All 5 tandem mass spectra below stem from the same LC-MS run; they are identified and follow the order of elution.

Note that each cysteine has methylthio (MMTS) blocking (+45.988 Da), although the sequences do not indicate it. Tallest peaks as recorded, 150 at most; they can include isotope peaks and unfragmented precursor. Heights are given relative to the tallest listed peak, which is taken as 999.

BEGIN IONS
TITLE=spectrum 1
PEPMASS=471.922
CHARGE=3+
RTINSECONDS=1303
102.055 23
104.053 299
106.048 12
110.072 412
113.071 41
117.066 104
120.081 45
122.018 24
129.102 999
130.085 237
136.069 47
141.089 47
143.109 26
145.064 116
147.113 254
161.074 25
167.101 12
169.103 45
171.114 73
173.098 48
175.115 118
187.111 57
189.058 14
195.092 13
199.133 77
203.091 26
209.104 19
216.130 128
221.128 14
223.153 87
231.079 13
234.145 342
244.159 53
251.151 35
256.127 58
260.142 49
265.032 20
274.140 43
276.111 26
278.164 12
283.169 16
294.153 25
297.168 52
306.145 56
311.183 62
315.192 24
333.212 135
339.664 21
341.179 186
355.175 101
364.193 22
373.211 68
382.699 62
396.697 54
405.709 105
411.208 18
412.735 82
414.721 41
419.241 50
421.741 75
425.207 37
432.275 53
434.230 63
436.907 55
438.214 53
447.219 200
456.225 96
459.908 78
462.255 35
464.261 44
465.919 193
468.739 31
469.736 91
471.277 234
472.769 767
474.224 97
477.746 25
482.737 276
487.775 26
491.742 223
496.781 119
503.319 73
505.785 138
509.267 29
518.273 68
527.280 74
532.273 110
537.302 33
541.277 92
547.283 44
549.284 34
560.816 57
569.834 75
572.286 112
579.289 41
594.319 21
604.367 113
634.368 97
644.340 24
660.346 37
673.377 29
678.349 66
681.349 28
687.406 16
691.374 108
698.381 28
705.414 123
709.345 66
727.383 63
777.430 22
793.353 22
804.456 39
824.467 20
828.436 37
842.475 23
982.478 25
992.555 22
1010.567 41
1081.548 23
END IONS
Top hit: SGMKPAHTTAVVSK (99%)
Molecular formula: C60H104N18O19S
Calculated mass: 1412.7446 Da
Share of listed intensity explained: 55%
Backbone bonds with an ion: 10 of 13
Organism: Gallus gallus
Residues whose order the peaks leave open: S1-M3, P5-A6
Matched peaks:
129.10: y1-H2O
110.07: imm(H)
234.15: y2
104.05: imm(M)
482.74: b10-H2O++
147.11: y1
130.09: y1-NH3
491.74: b10++
447.22: b9-H2O++
465.92: precursor-H2O+++
505.79: y10++
333.21: y3
705.41: y7
496.78: y10-H2O++
604.37: y6
572.29: b6
532.27: b11-H2O++
117.07: a2
355.18: b7++
456.23: b9++
541.28: b11++
412.74: y8-H2O++
569.83: y11++
421.74: y8++
503.32: y5
171.11: AV internal
373.21: TTAV internal
709.35: b7
256.13: TTA-H2O internal
396.70: b8-H2O++
260.14: MK internal
274.14: TTA internal
579.29: PAHTTA internal
1010.57: y10
681.35: a7
982.48: b10
1081.55: b11
842.48: y8
992.56: y10-H2O
824.47: y8-H2O
209.10: AH internal
687.41: y7-H2O

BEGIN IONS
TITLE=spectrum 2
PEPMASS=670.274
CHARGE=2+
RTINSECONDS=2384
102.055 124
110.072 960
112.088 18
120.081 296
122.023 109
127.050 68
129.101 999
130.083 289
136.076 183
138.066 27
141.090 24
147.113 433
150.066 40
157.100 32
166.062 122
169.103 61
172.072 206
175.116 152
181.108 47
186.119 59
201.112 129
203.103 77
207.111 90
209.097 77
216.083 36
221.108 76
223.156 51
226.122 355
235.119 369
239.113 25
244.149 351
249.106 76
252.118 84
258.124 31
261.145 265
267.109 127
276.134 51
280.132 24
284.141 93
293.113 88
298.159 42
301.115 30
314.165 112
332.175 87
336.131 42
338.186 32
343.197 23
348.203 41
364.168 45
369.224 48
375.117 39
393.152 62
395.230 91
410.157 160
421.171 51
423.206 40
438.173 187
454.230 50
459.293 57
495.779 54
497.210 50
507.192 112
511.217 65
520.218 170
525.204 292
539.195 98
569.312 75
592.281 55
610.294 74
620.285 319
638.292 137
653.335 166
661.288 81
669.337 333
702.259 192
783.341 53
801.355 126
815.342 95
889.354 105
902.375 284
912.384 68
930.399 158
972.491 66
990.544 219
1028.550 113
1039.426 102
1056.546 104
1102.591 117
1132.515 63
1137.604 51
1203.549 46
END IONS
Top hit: GNEHSIYECNK (99%)
Molecular formula: C54H82N16O20S2
Calculated mass: 1338.5333 Da
Share of listed intensity explained: 47%
Backbone bonds with an ion: 8 of 10
Organism: Gallus gallus
Residues whose order the peaks leave open: G1-N2, C9-N10
Matched peaks:
129.10: y1-H2O
110.07: imm(H)
147.11: y1
620.29: b6-H2O
525.20: b5
902.38: y7
172.07: b2
702.26: y5
438.17: b4
136.08: imm(Y)
520.22: y8++
410.16: y3
930.40: b8
638.29: b6
801.36: b7
102.06: imm(E)
507.19: b5-H2O
1039.43: y8
539.20: y4
815.34: y6
610.29: a6
912.38: b8-H2O
511.22: y8-H2O++
783.34: b7-H2O
497.21: a5
301.12: b3

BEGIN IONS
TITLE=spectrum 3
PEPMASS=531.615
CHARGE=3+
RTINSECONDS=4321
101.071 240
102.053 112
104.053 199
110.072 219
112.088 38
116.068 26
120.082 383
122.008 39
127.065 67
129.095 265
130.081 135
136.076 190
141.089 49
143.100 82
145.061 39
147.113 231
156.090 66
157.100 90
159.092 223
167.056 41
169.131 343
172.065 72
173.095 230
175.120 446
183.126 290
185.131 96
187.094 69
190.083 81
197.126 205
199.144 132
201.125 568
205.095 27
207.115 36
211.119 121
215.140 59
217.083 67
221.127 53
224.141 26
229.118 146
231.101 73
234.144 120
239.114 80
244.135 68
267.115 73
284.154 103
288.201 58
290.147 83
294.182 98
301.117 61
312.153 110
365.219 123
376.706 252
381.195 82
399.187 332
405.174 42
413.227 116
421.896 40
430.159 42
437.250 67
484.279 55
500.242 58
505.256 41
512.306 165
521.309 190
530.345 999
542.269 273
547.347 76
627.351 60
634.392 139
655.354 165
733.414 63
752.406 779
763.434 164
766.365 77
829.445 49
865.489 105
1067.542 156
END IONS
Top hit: EVTPVSDIPIETHR (99%)
Molecular formula: C69H113N19O24
Calculated mass: 1591.8206 Da
Share of listed intensity explained: 34%
Backbone bonds with an ion: 9 of 13
Organism: Gallus gallus
Residues whose order the peaks leave open: E1-V2, P4-V5, S6-D7, T12-H13
Matched peaks:
752.41: y6
201.13: a2
175.12: y1
399.19: PVSD internal
542.27: y4
376.71: y6++
110.07: imm(H)
655.35: y5
1067.54: y9
229.12: b2
413.23: y3
102.05: a1
312.15: b3-H2O
865.49: y7
421.90: y11+++
112.09: imm(R-NH3)
207.12: y3++

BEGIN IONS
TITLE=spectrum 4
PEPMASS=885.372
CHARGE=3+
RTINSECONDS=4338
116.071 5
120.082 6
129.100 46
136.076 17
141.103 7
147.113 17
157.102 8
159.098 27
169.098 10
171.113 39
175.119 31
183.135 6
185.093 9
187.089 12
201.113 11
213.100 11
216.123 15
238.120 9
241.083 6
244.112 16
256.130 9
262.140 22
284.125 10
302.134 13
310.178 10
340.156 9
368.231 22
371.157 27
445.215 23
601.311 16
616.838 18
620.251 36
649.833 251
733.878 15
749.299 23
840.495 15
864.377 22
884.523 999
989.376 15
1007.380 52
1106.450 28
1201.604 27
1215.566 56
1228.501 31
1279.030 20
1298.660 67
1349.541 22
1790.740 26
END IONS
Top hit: PTGDYDSKPSWADQVEEEGGEDDK (99%)
Molecular formula: C111H160N28O48
Calculated mass: 2653.0940 Da
Share of listed intensity explained: 19%
Backbone bonds with an ion: 12 of 23
Organism: Gallus gallus
Residues whose order the peaks leave open: Y5-K8, P9-A12, D13-Q14, G19-D22
Matched peaks:
1007.38: y9
171.11: a2
620.25: y6
1228.50: y22++
1106.45: y10
371.16: b4
1790.74: y16
749.30: y7
262.14: y2
864.38: b8
1349.54: y12
1279.03: y23++
147.11: y1
136.08: imm(Y)
989.38: y9-H2O
256.13: b3
238.12: b3-H2O

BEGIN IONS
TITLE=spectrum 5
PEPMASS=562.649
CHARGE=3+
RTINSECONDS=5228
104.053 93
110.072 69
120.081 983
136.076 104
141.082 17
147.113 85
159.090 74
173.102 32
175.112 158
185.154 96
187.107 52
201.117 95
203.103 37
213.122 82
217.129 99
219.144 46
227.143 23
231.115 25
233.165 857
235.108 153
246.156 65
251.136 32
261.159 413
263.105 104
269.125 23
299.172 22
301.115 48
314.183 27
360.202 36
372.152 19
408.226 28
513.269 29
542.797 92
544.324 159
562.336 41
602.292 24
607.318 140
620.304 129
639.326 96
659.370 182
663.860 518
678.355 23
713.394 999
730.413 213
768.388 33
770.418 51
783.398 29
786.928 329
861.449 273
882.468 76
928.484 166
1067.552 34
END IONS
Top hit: LFVLERPTADANLAR (99%)
Molecular formula: C75H124N22O22
Calculated mass: 1684.9261 Da
Share of listed intensity explained: 63%
Backbone bonds with an ion: 8 of 14
Organism: Gallus gallus
Residues whose order the peaks leave open: P7-D10, A11-L13, A14-R15
Matched peaks:
713.39: y13++
120.08: imm(F)
233.17: a2
663.86: y12++
261.16: b2
786.93: y14++
928.48: y9
544.32: y5
607.32: y11++
542.80: y10++
246.16: y2
301.12: DAN internal
1067.55: y10-NH3
299.17: ANL internal
372.15: ADAN internal

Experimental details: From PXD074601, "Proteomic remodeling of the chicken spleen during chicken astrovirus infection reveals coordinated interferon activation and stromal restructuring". Origin (species): Gallus gallus. Conditions of this sample: strain: specific-pathogen-free White Leghorn; material: spleen; time: 4 days post-infection. The protease used was trypsin. Measured on Q Exactive.